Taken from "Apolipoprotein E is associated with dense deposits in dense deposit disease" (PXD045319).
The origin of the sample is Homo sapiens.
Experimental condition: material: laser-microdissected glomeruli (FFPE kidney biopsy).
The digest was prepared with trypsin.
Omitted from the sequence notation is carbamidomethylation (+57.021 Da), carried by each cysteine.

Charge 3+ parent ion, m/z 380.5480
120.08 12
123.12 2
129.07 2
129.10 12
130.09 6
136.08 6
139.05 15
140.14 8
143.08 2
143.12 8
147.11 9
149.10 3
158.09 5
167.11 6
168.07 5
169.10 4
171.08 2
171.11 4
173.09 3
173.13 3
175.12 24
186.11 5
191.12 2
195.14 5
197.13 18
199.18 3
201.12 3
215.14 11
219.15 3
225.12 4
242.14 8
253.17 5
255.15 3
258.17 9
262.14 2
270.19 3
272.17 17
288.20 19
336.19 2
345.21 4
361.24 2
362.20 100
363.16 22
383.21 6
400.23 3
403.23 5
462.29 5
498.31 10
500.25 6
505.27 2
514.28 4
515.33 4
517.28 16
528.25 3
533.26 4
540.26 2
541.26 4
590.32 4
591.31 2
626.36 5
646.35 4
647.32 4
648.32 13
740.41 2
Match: LRLDQNQPR
How sure: 0.99
Modifications: none
Calculated monoisotopic mass: 1138.6207 Da
Error: +1.3 ppm
Intensity explained: 18%
Bond coverage: 6 of 8
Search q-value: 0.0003
Source protein: Papilin (PAPLN, O95428)
Location: 1043-1051
Organism: Homo sapiens
Measured neutral mass: 1138.622 Da
Peak identities: 158.09 [y1-NH3], 175.12 [y1], 253.17 [b2-NH3], 255.15 [y2-NH3], 270.19 [b2], 272.17 [y2], 383.21 [y3-NH3], 400.23 [y3], 498.31 [b4], 505.27 [y8-NH3^2], 514.28 [y4], 626.36 [b5], 740.41 [b6]